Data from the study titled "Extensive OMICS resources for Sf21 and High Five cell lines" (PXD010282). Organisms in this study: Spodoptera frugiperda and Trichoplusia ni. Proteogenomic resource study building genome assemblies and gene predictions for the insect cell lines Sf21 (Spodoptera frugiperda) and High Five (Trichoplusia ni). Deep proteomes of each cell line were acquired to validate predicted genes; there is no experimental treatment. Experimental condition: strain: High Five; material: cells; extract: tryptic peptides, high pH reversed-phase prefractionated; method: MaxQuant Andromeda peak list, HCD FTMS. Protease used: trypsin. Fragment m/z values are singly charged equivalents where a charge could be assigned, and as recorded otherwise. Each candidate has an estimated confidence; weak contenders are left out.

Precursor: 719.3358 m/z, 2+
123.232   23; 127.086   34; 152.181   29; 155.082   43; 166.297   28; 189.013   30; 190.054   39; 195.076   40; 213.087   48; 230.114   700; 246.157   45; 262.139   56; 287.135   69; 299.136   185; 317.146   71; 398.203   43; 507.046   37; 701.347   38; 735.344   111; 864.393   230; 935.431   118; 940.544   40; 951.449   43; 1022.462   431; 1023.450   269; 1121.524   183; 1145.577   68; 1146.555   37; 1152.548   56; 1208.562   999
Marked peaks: 246.157 y2; 735.344 y7; 864.393 y8; 1022.462 y10; 1121.524 y11; 1208.562 y12; 230.114 b2; 317.146 b3; 213.087 b2-NH3; 299.136 b3-H2O; 398.203 b4-H2O
Candidates, best first: {"TQSVSAETMAGEAR": "99%"}
Formula: C56H96N18O24S
Mass error: +0.3 ppm
Bond coverage: 6 of 13
From protein: DmX-like protein 2 isoform X1 (LOC113503468, A0A7E5WLM7)
Position in protein: 2742-2755
Protein's organism: Trichoplusia ni
Precursor neutral mass: 1436.657 Da